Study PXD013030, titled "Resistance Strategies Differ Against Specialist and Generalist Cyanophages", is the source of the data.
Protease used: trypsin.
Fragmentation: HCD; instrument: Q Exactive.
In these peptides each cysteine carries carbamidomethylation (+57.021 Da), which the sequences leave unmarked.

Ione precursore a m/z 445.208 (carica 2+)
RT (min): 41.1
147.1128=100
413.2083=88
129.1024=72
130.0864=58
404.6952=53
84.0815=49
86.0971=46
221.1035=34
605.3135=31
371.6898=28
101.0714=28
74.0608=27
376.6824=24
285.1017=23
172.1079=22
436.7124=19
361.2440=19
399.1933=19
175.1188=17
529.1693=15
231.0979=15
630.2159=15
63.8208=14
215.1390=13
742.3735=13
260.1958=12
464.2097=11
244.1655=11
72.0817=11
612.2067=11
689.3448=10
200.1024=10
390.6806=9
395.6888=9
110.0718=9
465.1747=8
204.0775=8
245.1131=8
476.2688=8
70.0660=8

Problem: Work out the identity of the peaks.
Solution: T immonium = 74.0608 | K-NH3 immonium = 84.0815 | L/I immonium = 86.0971 | H immonium = 110.0718 | y1-H2O = 129.1024 | y1-NH3 = 130.0864 | y1 = 147.1128 | b2-CH4SO = 221.1035 | y2 = 260.1958 | b2 = 285.1017 | y3 = 361.2440 | y6++ = 371.6898 | parent-CH4SO++ = 413.2083 | b4-CH4SO = 465.1747 | y4 = 476.2688 | b4 = 529.1693 | y5 = 605.3135 | b5-H2O = 612.2067 | b5 = 630.2159 | y6 = 742.3735

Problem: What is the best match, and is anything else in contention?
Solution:
1) M(ox)HEDTLK (0.99)

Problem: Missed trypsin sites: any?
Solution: No site was missed.

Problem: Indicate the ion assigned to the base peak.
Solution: At m/z 147.1128 the ion is y1, which denotes the last residue (K), charge 1+.

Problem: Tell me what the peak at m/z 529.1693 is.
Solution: m/z 529.1693 is due to b4, that is, the first 4 residues (MHED), charge 1+.